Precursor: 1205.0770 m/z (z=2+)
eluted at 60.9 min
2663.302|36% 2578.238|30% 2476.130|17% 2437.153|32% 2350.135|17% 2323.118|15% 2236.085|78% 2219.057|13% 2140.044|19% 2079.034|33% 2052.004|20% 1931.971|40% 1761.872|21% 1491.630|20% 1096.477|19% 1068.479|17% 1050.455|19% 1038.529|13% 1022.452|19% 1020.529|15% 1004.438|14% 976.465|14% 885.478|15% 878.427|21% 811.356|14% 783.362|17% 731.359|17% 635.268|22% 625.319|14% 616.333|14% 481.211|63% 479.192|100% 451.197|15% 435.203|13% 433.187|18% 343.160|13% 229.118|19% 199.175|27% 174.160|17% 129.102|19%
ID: NDTFGIEEGLM[+15.9949]TTVHSITATQK
Confidence: low
Measured neutral mass: 2408.139 Da
Fragment assignments: y8 = 885.478; y16 = 1761.872; y18 = 1931.971; y19 = 2079.034; y1-H2O = 129.102

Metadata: The proteins underwent trypsin digestion.